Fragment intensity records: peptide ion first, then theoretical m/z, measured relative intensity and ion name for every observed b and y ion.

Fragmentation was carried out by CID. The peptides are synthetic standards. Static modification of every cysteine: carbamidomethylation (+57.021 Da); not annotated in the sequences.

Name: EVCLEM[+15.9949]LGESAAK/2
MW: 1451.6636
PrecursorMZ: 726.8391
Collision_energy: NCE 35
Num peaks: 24
218.15 4 y2
229.12 1 b2
289.19 5 y3
376.22 25 y4
389.15 5 b3
502.23 3 b4
505.26 13 y5
532.77 3 y10^2+
562.28 52 y6
612.78 100 y11^2+
631.28 5 b5
662.32 2 y12^2+
675.37 25 y7
778.31 4 b6
822.40 35 y8
891.40 12 b7
948.42 5 b8
951.45 47 y9
1064.53 20 y10
1077.46 12 b9
1164.49 3 b10
1224.56 9 y11
1235.53 4 b11
1306.57 6 b12

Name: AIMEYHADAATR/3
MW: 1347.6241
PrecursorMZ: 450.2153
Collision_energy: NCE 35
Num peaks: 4
185.13 7 b2
517.24 8 y9^2+
582.76 100 y10^2+
639.30 1 y11^2+

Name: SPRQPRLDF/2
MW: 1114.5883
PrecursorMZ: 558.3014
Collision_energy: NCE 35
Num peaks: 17
166.09 4 y1
281.11 1 y2
324.18 1 y5^2+
341.19 2 b3
361.71 7 b6^2+
388.21 2 y6^2+
394.20 1 y3
418.25 5 b7^2+
466.26 39 y7^2+
469.25 6 b4
475.76 100 b8^2+
514.79 3 y8^2+
550.30 32 y4
647.35 6 y5
775.41 4 y6
931.51 2 y7
950.52 7 b8

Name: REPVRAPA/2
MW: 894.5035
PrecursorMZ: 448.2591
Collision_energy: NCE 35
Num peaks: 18
187.11 33 y2
207.63 2 y4^2+
241.64 3 b4^2+
258.14 20 y3
286.15 32 b2
305.69 15 y6^2+
319.69 100 b5^2+
355.21 30 b6^2+
370.21 8 y7^2+
383.20 3 b3
403.74 35 b7^2+
414.25 8 y4
482.27 25 b4
513.31 32 y5
610.37 100 y6
638.37 10 b5
709.41 2 b6
739.41 28 y7

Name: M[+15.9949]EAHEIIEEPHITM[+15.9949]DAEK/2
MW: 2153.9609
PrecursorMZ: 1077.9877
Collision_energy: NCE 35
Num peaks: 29
485.18 6 b4
609.25 6 y5
614.22 36 b5
710.30 39 y6
723.34 3 b12^2+
727.31 42 b6
771.38 8 y13^2+
773.86 6 b13^2+
823.39 11 y7
835.90 6 y14^2+
840.39 44 b7
904.90 33 b15^2+
939.95 56 y16^2+
960.45 14 y8
969.43 58 b8
1004.93 58 b17^2+
1057.50 100 y9
1098.48 86 b9
1186.54 28 y10
1195.53 3 b10
1315.58 53 y11
1332.59 14 b11
1428.67 72 y12
1445.67 42 b12
1541.75 47 y13
1546.72 6 b13
1670.79 17 y14
1808.78 14 b15
1878.89 3 y16